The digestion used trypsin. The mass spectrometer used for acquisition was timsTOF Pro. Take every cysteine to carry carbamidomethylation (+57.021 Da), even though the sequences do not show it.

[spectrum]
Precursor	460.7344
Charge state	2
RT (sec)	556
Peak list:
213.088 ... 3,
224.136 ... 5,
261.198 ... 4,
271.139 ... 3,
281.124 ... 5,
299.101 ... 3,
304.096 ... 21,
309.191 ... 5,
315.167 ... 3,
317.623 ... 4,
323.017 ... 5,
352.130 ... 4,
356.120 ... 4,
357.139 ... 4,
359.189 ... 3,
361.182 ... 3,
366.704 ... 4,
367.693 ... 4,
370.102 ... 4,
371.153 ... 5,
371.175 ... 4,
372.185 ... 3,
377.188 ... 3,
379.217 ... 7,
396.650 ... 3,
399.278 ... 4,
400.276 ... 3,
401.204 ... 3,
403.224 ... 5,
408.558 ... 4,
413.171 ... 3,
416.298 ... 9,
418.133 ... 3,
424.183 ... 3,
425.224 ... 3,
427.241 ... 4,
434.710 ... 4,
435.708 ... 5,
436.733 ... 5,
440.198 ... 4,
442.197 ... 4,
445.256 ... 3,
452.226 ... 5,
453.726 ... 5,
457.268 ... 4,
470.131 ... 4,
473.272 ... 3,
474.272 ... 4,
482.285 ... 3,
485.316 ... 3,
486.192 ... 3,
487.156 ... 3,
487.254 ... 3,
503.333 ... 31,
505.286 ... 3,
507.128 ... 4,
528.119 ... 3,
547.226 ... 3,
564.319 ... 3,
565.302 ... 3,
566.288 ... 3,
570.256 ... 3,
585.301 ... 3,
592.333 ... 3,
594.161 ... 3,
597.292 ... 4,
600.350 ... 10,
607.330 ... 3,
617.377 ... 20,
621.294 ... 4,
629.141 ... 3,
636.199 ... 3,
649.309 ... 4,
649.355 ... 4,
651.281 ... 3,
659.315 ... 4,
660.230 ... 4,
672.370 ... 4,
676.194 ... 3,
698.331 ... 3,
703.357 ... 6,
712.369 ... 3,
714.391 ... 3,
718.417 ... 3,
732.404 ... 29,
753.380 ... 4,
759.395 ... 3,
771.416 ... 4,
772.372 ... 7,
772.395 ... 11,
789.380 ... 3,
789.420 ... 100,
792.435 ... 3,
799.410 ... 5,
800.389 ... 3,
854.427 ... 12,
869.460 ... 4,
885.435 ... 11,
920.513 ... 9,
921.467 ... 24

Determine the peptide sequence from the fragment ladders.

Precursor m/z 460.7344, charge 2+, neutral mass 919.454 Da.

The y-ion series, read from the C-terminus, with a start of 19.018 (water plus a proton):
y 416.298: +397.280 = an unread stretch
y 503.333: +87.035 = S
y 617.377: +114.044 = N
y 732.404: +115.027 = D
y 789.420: +57.016 = G
MH+ - last y ion: 131.04 = M

b-ion ladder, read starting at the N-terminus, from a single proton (1.007):
b 304.096: +303.089 = an unread stretch
b 418.133: +114.037 = N

Reading, N- to C-terminus: MGDNS<gap 397.280> (unresolved stretches are given as masses).

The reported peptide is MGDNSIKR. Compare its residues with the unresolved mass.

- IKR: calculated 397.280, observed 397.280
Peptide mass: 919.455 Da (calculated).

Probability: 99%
Ion assignments:
b(3) 304.096
y(5)²⁺ 309.191
internal NSI 315.167
y(6)²⁺ 366.704
y(3)-NH3 399.278
y(3) 416.298
b(4) 418.133
p-NH3²⁺ 452.226
y(4)-H2O 485.316
b(5)-H2O 487.156
y(4) 503.333
y(5)-NH3 600.350
y(5) 617.377
y(6)-H2O 714.391
y(6) 732.404
y(7)-H2O 771.416
y(7)-NH3 772.395
y(7) 789.420